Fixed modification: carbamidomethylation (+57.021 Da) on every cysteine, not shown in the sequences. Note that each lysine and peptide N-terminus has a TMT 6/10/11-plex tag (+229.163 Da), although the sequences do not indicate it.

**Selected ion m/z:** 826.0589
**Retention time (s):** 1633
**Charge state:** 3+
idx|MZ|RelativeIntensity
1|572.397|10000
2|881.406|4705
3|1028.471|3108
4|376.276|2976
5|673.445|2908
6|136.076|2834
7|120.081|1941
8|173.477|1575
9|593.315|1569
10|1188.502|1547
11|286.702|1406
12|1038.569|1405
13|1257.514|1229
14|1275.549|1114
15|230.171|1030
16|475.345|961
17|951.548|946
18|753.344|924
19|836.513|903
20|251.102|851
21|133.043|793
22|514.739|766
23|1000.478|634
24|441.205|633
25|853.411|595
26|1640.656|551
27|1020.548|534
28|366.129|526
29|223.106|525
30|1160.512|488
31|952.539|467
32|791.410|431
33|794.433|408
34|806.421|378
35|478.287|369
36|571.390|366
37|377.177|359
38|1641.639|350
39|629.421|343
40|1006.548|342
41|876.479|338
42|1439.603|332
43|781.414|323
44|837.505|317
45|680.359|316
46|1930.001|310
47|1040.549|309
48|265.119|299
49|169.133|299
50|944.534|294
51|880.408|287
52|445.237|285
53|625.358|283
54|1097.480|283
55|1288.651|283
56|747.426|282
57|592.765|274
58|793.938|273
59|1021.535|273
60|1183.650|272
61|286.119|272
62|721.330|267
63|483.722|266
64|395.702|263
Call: FTDCQFCSYSDYTPVK
Confidence in the match: 99%
Mods: only the fixed ones; Theoretical neutral mass: 2475.1492 Da; Mass error: +2.3 ppm; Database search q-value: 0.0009; Protein match: Plasma membrane ATPase (PMA2, Q93Z22); Protein positions: 896-911; Neutral mass: 2475.155 Da; Order not fixed by the main ion series: F1-T2, S8-Y9, S10-D11
What each peak is:
120.081  immonium F
133.043  immonium C(cam)
136.076  immonium Y
223.106  internal SY-CO
230.171  cleaved tag
251.102  internal SY
265.119  internal YT
286.702  y3++
366.129  internal YSD
376.276  y1
475.345  y2
478.287  b2
572.397  y3
593.315  b3
673.445  y4
753.344  b4
836.513  y5
853.411  y12-H2O++
881.406  b5
1000.478  a6
1020.548  y7-H2O
1021.535  y7-NH3
1028.471  b6
1038.569  y7
1160.512  a7
1188.502  b7
1257.514  b8-H2O
1640.656  b11

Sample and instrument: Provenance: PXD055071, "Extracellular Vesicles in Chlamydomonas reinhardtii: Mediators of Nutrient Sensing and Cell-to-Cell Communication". This one is from Chlamydomonas reinhardtii. Cells grown in TAP or nitrogen-free TAP under continuous light at 25 °C; extracellular vesicles isolated from culture medium and proteins analysed by LC-MS/MS on an Orbitrap Fusion. Sample conditions: material: extracellular vesicles from culture medium. The peptides come from proteins digested with trypsin. The instrument in this experiment was Orbitrap Fusion; ions were fragmented by HCD.